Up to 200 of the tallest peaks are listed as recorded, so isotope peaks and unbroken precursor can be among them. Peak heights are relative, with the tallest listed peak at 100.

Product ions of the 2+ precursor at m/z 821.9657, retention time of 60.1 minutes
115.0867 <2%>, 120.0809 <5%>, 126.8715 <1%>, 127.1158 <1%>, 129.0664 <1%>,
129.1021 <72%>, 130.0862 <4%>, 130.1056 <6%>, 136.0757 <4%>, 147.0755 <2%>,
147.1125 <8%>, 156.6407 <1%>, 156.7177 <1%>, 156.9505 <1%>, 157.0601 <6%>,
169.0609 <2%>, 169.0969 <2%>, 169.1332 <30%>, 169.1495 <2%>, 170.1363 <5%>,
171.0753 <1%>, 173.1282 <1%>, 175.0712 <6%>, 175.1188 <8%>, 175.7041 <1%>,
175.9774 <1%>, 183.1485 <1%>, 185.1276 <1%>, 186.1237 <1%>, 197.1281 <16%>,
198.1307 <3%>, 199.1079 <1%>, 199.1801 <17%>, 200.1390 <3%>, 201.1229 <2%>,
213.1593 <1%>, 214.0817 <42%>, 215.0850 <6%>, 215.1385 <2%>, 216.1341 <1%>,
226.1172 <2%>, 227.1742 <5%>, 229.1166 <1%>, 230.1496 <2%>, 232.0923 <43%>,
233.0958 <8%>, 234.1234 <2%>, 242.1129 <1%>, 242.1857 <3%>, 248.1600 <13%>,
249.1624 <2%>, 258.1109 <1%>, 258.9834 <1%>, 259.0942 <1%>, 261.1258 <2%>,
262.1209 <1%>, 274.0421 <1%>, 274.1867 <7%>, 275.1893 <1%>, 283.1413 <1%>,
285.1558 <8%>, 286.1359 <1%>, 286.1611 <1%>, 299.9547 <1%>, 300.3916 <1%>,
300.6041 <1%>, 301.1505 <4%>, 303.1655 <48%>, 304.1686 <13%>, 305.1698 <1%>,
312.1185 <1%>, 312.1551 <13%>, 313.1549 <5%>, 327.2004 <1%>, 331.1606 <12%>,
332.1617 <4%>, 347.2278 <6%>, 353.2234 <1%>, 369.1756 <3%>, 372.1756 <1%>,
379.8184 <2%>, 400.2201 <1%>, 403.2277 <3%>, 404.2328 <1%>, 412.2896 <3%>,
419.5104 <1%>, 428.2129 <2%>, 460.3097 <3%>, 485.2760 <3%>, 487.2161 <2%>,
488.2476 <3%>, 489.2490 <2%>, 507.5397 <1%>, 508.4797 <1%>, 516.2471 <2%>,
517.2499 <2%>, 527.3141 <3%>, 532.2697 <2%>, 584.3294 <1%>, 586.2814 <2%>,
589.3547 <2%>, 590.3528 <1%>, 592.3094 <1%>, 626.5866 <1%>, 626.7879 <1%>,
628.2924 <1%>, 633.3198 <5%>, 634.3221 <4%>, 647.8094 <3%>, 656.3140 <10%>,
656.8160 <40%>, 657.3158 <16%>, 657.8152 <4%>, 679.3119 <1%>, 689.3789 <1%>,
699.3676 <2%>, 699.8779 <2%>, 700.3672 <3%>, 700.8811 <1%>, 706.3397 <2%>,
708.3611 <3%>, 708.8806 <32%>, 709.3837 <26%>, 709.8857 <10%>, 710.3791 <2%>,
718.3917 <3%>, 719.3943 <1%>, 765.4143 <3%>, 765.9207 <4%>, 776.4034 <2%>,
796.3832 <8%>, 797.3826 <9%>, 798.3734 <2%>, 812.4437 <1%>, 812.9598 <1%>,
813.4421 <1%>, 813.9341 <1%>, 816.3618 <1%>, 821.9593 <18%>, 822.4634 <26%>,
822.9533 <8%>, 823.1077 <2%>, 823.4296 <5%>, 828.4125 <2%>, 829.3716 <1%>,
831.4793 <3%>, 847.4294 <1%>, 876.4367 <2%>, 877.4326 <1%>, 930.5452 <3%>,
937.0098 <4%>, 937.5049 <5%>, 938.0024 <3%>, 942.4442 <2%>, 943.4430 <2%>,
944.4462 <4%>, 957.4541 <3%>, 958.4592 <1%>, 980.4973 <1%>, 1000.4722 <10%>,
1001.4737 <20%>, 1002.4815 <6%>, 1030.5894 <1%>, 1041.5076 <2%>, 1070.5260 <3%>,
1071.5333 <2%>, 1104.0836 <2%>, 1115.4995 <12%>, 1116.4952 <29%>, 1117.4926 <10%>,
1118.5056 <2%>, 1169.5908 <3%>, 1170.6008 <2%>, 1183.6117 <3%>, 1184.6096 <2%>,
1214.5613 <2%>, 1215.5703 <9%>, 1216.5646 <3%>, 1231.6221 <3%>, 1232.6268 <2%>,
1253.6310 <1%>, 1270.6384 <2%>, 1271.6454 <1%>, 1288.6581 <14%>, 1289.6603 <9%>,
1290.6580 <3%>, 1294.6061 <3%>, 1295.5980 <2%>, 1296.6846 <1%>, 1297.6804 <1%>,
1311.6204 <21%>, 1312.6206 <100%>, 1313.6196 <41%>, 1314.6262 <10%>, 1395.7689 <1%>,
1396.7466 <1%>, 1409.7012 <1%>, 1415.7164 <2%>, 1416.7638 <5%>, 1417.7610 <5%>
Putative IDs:
- LIKGDGEVLEEIVTK (99%)
Modifications: none; Molecular formula: C73H127N17O25; Monoisotopic mass: 1641.9189 Da; Precursor error: -1.3 ppm; Cleavages seen: 14 of 14; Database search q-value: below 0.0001; Taxon: Homo sapiens; Precursor neutral mass: 1641.917 Da
Interpreted peaks: 129.1021 = y1-H2O; 130.0862 = y1-NH3; 130.1056 = y1-H2O isotope; 147.1125 = y1; 199.1801 = a2; 227.1742 = b2; 230.1496 = y2-H2O; 248.1600 = y2; 249.1624 = y2 isotope; 347.2278 = y3; 412.2896 = b4; 460.3097 = y4; 527.3141 = b5; 584.3294 = b6; 589.3547 = y5; 590.3528 = y5 isotope; 592.3094 = b11^2; 689.3789 = b13-H2O^2; 699.8779 = y13-H2O^2; 700.3672 = y13-NH3^2; 708.8806 = y13^2; 709.3837 = y13^2 isotope; 709.8857 = y13^2 2nd isotope; 718.3917 = y6; 719.3943 = y6 isotope; 765.4143 = y14^2; 765.9207 = y14^2 isotope; 812.4437 = b8; 812.9598 = precursor-H2O^2; 813.4421 = precursor-NH3^2; 821.9593 = precursor^2; 822.4634 = precursor^2 isotope; 831.4793 = y7; 930.5452 = y8; 1183.6117 = b11; 1184.6096 = b11 isotope; 1231.6221 = y11; 1232.6268 = y11 isotope; 1270.6384 = y12-H2O; 1271.6454 = y12-H2O isotope; 1288.6581 = y12; 1289.6603 = y12 isotope; 1290.6580 = y12 2nd isotope; 1296.6846 = b12; 1297.6804 = b12 isotope; 1395.7689 = b13; 1416.7638 = y13; 1417.7610 = y13 isotope
Likely co-fragmented peptide: SSGVPVDGFYTEEVR (2+, m/z 821.39): 175.0712 = b2; 175.1188 = y1; 232.0923 = b3; 274.1867 = y2; 331.1606 = b4; 403.2277 = y3; 428.2129 = b5; 532.2697 = y4; 633.3198 = y5; 796.3832 = y6; 943.4430 = y7; 1000.4722 = y8; 1115.4995 = y9; 1214.5613 = y10; 1311.6204 = y11

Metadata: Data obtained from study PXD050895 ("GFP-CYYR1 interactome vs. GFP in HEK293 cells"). The sample was sourced from Homo sapiens. Conditions of this sample: strain: HEK293; material: cell lysate; extract: GFP-Trap affinity pull-down. Enzyme used for proteolysis: trypsin. Setup: Q Exactive HF-X, HCD.